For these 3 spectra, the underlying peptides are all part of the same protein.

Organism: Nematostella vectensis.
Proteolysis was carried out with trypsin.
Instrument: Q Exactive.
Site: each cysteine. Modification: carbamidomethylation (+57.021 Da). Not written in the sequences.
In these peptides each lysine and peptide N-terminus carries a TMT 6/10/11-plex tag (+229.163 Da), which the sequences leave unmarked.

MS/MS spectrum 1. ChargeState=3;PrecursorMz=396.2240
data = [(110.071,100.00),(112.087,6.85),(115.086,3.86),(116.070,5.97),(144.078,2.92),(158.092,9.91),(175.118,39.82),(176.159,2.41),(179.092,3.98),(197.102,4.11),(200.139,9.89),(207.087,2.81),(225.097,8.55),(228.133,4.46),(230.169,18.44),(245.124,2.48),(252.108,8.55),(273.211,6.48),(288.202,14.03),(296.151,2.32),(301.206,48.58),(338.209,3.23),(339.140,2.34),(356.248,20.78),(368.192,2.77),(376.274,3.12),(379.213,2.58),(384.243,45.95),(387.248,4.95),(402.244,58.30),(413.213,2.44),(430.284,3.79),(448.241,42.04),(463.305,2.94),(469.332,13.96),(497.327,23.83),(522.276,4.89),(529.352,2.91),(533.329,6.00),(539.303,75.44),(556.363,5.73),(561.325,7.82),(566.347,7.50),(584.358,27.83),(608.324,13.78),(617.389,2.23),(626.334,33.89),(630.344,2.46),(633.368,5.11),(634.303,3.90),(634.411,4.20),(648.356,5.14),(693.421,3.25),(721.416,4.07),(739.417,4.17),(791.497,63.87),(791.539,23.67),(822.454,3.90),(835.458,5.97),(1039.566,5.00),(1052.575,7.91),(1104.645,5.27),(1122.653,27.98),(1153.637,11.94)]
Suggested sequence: AM[Oxidation]LSHNIR
How sure: 99%
Annotation: 110.071 = imm(H), 112.087 = imm(R-NH3), 158.092 = y(1)-NH3, 175.118 = y(1), 197.102 = internal SH-CO, 200.139 = internal NI-CO, 207.087 = internal SH-H2O, 225.097 = internal SH, 228.133 = internal NI, 230.169 = whole tag, 252.108 = internal HN, 273.211 = a(1), 288.202 = y(2), 301.206 = b(1), 339.140 = internal SHN, 384.243 = b(2)-CH4SO, 402.244 = y(3), 448.241 = b(2), 497.327 = b(3)-CH4SO, 522.276 = y(4)-NH3, 533.329 = a(3), 539.303 = y(4), 561.325 = b(3), 584.358 = b(4)-CH4SO, 608.324 = y(5)-H2O, 626.334 = y(5), 630.344 = b(4)-H2O, 648.356 = b(4), 721.416 = b(5)-CH4SO, 739.417 = y(6), 822.454 = y(7)-CH4SO, 835.458 = b(6)-CH4SO

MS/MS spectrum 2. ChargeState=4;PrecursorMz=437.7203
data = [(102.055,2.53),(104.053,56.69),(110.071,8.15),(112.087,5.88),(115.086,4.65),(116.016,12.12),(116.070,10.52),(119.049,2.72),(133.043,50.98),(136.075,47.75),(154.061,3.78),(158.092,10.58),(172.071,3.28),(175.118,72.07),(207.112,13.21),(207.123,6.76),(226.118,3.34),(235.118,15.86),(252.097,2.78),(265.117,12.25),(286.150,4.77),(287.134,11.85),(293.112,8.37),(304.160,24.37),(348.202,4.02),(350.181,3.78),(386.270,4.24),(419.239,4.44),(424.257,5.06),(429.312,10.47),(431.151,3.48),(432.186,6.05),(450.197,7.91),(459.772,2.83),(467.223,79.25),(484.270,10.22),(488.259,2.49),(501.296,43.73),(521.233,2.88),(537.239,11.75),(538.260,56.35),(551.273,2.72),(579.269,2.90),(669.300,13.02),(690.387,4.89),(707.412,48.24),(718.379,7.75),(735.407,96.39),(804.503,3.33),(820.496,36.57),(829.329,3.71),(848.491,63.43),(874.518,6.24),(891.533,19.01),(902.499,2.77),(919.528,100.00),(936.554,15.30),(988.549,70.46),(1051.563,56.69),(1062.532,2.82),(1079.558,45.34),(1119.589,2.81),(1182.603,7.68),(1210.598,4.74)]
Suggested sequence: RDPHLACMAYER
How sure: 99%
Annotation: 102.055 = imm(E), 104.053 = imm(M), 110.071 = imm(H), 112.087 = imm(R-NH3), 133.043 = imm(C(cam)), 136.075 = imm(Y), 158.092 = y(1)-NH3, 175.118 = y(1), 207.123 = internal PH-CO, 235.118 = internal PH, 265.117 = internal YE-CO, 286.150 = y(2)-H2O, 287.134 = y(2)-NH3, 293.112 = internal YE, 304.160 = y(2), 348.202 = internal PHL, 386.270 = b(1), 419.239 = internal PHLA, 450.197 = y(3)-NH3, 467.223 = y(3), 484.270 = b(2)-NH3, 501.296 = b(2), 521.233 = y(4)-NH3, 538.260 = y(4), 579.269 = internal PHLAC, 669.300 = y(5), 707.412 = a(4), 718.379 = b(4)-NH3, 735.407 = b(4), 820.496 = a(5), 829.329 = y(6), 848.491 = b(5), 891.533 = a(6), 902.499 = b(6)-NH3, 919.528 = b(6), 1051.563 = a(7), 1062.532 = b(7)-NH3, 1079.558 = b(7), 1182.603 = a(8), 1210.598 = b(8)

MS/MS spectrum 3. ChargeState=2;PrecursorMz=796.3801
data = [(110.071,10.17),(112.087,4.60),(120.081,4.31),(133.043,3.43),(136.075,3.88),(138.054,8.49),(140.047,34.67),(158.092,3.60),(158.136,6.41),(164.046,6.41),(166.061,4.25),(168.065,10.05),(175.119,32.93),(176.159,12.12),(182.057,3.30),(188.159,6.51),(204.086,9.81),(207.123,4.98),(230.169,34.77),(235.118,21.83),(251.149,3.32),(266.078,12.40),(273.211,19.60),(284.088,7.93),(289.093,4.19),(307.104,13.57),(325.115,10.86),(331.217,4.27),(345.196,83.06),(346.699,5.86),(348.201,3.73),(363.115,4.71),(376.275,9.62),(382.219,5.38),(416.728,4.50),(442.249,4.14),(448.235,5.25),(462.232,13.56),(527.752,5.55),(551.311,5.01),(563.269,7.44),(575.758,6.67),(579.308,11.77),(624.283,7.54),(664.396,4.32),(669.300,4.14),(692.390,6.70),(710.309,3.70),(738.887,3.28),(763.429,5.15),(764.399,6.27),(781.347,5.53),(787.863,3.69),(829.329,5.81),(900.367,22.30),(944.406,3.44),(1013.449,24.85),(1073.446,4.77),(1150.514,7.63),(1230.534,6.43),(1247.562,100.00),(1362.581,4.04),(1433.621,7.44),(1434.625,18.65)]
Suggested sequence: DPHLACMAYER
How sure: 99%
Annotation: 110.071 = imm(H), 112.087 = imm(R-NH3), 133.043 = imm(C(cam)), 136.075 = imm(Y), 158.092 = y(1)-NH3, 175.119 = y(1), 207.123 = internal PH-CO, 230.169 = whole tag, 235.118 = internal PH, 251.149 = internal HL, 345.196 = b(1), 348.201 = internal PHL, 363.115 = internal ACM, 382.219 = b(5)^2+, 442.249 = b(2), 462.232 = b(6)^2+, 527.752 = b(7)^2+, 551.311 = a(3), 563.269 = b(8)^2+, 575.758 = y(9)^2+, 579.308 = b(3), 624.283 = y(10)^2+, 664.396 = a(4), 669.300 = y(5), 692.390 = b(4), 710.309 = internal PHLACM, 763.429 = b(5), 787.863 = precursor-NH3^2+, 829.329 = y(6), 900.367 = y(7), 1013.449 = y(8), 1150.514 = y(9), 1230.534 = y(10)-NH3, 1247.562 = y(10)

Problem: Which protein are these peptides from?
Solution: Clathrin heavy chain (NEMVEDRAFT_v1g163153, A7RVC0).